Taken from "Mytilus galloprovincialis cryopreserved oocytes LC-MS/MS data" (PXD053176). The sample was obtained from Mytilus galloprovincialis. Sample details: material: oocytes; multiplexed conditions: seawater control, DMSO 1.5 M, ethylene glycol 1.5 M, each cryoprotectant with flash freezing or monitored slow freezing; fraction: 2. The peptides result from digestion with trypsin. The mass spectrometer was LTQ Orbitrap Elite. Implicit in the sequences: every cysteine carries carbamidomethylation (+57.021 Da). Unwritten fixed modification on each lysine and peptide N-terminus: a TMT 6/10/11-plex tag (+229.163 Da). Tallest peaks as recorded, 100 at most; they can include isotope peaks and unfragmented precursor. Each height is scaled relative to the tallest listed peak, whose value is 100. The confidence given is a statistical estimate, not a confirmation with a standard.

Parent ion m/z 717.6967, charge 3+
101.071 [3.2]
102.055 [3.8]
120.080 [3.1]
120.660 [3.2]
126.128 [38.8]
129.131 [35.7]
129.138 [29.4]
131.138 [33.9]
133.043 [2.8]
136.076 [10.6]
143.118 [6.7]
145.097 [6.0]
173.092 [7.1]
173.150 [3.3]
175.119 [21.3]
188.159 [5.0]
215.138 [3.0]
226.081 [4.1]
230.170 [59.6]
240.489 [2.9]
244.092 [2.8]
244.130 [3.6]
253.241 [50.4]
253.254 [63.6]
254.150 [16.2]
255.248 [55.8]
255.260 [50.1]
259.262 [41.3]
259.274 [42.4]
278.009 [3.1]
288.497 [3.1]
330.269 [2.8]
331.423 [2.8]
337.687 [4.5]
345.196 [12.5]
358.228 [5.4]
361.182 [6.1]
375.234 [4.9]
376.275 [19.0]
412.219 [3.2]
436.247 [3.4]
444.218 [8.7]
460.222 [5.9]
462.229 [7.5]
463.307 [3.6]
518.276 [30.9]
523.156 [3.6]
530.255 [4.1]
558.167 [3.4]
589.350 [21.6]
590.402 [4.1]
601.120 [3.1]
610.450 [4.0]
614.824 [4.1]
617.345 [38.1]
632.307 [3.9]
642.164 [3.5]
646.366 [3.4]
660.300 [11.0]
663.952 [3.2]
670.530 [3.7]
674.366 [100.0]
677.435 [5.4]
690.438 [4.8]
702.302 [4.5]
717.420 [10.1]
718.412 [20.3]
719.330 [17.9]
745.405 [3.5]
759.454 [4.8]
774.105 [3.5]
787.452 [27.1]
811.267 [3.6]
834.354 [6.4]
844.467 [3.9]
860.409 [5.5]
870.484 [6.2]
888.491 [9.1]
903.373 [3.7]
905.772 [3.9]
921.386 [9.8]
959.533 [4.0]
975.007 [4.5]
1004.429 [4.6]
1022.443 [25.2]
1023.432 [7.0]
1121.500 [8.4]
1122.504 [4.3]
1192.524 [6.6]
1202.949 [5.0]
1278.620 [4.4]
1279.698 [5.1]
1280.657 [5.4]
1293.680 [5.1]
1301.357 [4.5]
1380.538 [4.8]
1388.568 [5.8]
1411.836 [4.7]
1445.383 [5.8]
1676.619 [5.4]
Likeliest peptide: GSSGVGLTAAVTSDQETGER
ID confidence: 99%
Next best: none close
Modifications: only the fixed ones
Molecular formula: C84[13C]4H148N25[15N]O36
Calculated monoisotopic mass: 2150.0654 Da
Error: +1.3 ppm
Intensity explained: 48%
Bond coverage: 14 of 19
From protein: DNA replication licensing factor MCM3 (MGAL_10B046007, A0A8B6FWP8)
Protein's organism: Mytilus galloprovincialis
Order not shown by the fragments: G1-G4, Q15-E16, G18-E19
Ions assigned: 101.07: imm. Q, 102.06: imm. E, 126.13: reporter, 129.13: reporter, 129.14: reporter, 131.14: reporter, 175.12: y1, 230.17: intact tag, 244.13: internal SGV, 361.18: y3, 444.22: y4-H2O, 462.23: y4, 518.28: b4, 589.35: a5, 617.35: b5, 646.37: a6, 674.37: b6, 702.30: y6-NH3, 719.33: y6, 759.45: a7, 787.45: b7, 834.35: y7, 870.48: b8-H2O, 888.49: b8, 903.37: y8-H2O, 921.39: y8, 959.53: b9, 1004.43: y9-H2O, 1022.44: y9, 1121.50: y10, 1122.50: y10 13C, 1192.52: y11